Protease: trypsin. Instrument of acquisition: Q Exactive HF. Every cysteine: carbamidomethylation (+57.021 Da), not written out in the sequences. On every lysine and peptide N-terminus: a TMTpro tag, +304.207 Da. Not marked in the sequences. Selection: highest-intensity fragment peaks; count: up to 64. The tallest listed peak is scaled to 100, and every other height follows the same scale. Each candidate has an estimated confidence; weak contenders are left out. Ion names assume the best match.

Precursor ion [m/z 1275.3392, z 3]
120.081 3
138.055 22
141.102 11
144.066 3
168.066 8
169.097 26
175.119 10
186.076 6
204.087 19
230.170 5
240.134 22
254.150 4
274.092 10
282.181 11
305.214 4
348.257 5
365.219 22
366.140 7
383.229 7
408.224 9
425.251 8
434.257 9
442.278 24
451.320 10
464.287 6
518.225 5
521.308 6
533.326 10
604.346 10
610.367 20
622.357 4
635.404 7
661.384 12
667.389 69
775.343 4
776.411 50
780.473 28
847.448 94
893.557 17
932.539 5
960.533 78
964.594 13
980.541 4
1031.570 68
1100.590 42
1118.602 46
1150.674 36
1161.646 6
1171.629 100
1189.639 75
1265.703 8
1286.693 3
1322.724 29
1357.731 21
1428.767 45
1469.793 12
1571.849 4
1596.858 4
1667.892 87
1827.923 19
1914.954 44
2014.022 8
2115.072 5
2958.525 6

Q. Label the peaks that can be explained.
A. y1 (175.119), y4 (442.278), y6 (610.367), y7 (667.389), y8 (780.473), y9 (893.557), y10 (964.594), y11 (1150.674), y12 (1265.703), y13 (1322.724), y14 (1469.793), y16 (1667.892), y17 (1827.923), y18 (1914.954), y19 (2014.022), y20 (2115.072), b1 (434.257), b2 (533.326), b3 (661.384), b4 (776.411), b5 (847.448), b6 (960.533), b7 (1031.570), b8 (1118.602), b9 (1189.639), b10 (1286.693), b11 (1357.731), b12 (1428.767), b14 (1596.858), y4-NH3 (425.251), b8-H2O (1100.590), b9-H2O (1171.629), a6 (932.539), a9 (1161.646), AP-CO internal (141.102), AP internal (169.097), APA internal (240.134), PAL internal (282.181), PALT internal (383.229), PAAPA internal (408.224), PTFGD internal (518.225), PAAPAL internal (521.308), imm(F) (120.081), whole tag (305.214)

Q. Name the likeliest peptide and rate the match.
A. EVQDALASAPAAPALTVSCPTFGDWALLGPAPGLR [very strong, 99%]

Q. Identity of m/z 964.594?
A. m/z: 964.594 | Ion: y10 | Description: the last 10 residues (ALLGPAPGLR), charge 1+